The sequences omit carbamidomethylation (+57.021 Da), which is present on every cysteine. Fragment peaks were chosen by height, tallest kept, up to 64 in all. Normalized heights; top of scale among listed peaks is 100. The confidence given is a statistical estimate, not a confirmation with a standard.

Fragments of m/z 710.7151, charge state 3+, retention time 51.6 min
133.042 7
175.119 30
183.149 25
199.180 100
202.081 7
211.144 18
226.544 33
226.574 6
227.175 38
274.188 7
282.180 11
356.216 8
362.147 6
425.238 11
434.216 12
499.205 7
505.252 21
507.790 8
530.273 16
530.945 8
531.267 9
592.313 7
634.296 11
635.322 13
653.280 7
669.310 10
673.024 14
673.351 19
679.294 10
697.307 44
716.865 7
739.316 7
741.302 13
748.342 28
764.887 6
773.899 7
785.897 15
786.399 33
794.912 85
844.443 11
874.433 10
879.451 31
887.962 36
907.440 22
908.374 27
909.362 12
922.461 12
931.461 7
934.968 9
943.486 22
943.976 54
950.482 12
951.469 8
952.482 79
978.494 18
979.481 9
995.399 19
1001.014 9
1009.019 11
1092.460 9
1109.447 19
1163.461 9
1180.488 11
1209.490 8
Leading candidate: LIESVPNFSEGRREEIVR
Match confidence: fairly confident
Formula: C92H152N28O30 | Monoisotopic mass: 2129.1229 Da | Error: +0.3 ppm | Share of listed intensity explained: 50% | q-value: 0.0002 | Protein: glutamate formimidoyltransferase (Ferpe_1011, H9UC77) | Precursor neutral mass: 2129.123 Da | Residues whose order the peaks leave open: P6-E10, G11-I16
Marked peaks:
* 175.119 = y1
* 274.188 = y2
* 507.790 = y8^2+
* 794.912 = y13^2+
* 844.443 = y14^2+
* 887.962 = y15^2+
* 592.313 = y15^3+
* 952.482 = y16^2+
* 635.322 = y16^3+
* 1009.019 = y17^2+
* 227.175 = b2
* 356.216 = b3
* 785.897 = y13-H2O^2+
* 786.399 = y13-NH3^2+
* 879.451 = y15-NH3^2+
* 943.486 = y16-H2O^2+
* 943.976 = y16-NH3^2+
* 425.238 = b4-H2O
* 199.180 = a2

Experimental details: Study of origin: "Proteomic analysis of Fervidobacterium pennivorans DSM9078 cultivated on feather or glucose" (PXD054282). This sample is of Fervidobacterium pennivorans DSM 9078 origin. Experimental condition: strain: DSM 9078; genome: CP003260. Protease used: trypsin. Data acquired on Orbitrap Exploris 480.